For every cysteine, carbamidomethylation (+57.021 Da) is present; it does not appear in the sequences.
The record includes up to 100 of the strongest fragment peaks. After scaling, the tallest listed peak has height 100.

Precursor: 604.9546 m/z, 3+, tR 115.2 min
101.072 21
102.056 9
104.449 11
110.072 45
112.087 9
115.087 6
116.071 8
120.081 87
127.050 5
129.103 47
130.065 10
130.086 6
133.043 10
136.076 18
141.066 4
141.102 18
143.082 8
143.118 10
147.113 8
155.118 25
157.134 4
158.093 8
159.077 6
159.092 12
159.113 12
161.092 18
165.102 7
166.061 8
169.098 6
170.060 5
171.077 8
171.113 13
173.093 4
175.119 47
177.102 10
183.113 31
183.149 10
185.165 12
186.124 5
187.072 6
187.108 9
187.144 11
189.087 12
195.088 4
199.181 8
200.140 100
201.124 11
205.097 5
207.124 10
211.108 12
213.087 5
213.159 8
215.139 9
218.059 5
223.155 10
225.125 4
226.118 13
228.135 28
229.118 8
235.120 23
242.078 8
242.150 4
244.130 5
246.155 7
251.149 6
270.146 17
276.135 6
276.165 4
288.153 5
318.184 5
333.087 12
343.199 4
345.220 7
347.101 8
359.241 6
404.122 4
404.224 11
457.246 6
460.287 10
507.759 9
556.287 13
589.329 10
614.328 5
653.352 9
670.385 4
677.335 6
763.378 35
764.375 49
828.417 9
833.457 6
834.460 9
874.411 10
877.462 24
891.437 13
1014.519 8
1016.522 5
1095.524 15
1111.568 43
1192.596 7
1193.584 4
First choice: NLGCDAAPHLSCIGATR (very strong, 99%)
Modifications: only the fixed ones
Elemental formula: C73H121N25O25S2
Monoisotopic mass: 1811.8407 Da
Mass error: +0.7 ppm
Share of listed intensity explained: 35%
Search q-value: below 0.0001
From protein: Methylenetetrahydrofolate reductase (metF, A0ABR4RFQ4)
Protein positions: 63-79
Residues the ladder does not order: N1-L2, G3-A7, C12-I13, G14-A15
What each peak is:
175.12 y1
276.17 y2
404.22 y4
677.34 y6
764.38 y7
877.46 y8
1014.52 y9
507.76 y9 2+
1111.57 y10
556.29 y10 2+
228.14 b2
158.09 y1-NH3
165.10 y3-H2O 2+
211.11 b2-NH3
200.14 a2
242.15 internal IGA
333.09 internal GCD
343.20 internal IGAT
347.10 internal CDA
404.12 internal GCDA
110.07 imm. H
112.09 imm. R-NH3
133.04 imm. C(cam)

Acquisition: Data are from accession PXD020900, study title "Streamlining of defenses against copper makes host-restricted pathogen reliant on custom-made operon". Sample: Bordetella bronchiseptica. Sample conditions: material: cells; medium: Stainer-Scholte medium. The protease here was trypsin. Mass spectrometer used: Q Exactive.